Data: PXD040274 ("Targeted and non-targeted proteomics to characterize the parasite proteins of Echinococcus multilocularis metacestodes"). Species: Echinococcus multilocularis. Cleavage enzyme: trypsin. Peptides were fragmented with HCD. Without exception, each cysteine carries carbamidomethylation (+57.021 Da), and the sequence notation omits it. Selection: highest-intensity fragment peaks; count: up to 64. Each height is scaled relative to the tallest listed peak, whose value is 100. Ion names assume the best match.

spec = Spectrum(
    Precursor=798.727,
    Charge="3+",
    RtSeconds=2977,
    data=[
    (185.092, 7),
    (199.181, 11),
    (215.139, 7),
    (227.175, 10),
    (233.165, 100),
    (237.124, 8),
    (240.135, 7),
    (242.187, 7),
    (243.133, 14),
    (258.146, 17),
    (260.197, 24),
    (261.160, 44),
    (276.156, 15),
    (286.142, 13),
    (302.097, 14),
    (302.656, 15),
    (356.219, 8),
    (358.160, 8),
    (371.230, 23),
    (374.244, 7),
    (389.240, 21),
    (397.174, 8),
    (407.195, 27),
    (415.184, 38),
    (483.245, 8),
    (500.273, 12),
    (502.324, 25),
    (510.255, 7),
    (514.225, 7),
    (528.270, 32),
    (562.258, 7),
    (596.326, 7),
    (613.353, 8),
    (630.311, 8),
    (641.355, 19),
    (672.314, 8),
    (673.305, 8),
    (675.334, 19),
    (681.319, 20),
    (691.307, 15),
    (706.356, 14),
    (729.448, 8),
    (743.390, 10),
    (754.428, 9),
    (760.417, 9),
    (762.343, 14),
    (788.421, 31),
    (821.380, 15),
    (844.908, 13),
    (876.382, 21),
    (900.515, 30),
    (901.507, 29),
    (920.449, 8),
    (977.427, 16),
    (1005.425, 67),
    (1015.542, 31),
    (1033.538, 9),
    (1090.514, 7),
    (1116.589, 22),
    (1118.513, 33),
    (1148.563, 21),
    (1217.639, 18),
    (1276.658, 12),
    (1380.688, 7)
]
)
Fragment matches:
  276.156 y2 +EK
  407.195 y3 +M
  706.356 y5 +WI
  821.380 y6 +D
  920.449 y7 +V
  1033.538 y8 +L
  1148.563 y9 +D
  1276.658 y10 +K
  562.258 b4
  691.307 b5 +E
  762.343 b6 +A
  876.382 b7 +N
  1005.425 b8 +E
  1118.513 b9 +I
  681.319 b11^2 +KD
  844.908 b14^2 +LVD
  258.146 y2-18
  630.311 y10-17^2
  672.314 b11-18^2
  977.427 a8
  1090.514 a9
  371.230 int. EIK
Peptide call: EREFEANEIKDLVDWIMEK
How sure: firm, 98%
Mods: none
Calculated mass: 2393.1573 Da
Explained intensity: 35%
Backbone bonds with an ion: 13 of 18
Protein's organism: Echinococcus multilocularis
Residues the ladder does not order: E1-F4, W15-I16, E18-K19
Likely co-fragmented peptide: FILGDEIILYTTDGNNIIELK, charge 3, m/z 798.77; its peaks: y2 260.197, b2 261.160, b3 374.244, y3 389.240, y4 502.324, b6 675.334, y6 729.448, b7 788.421, y8 900.515, b8 901.507, y9 1015.542, y10 1116.589, y11 1217.639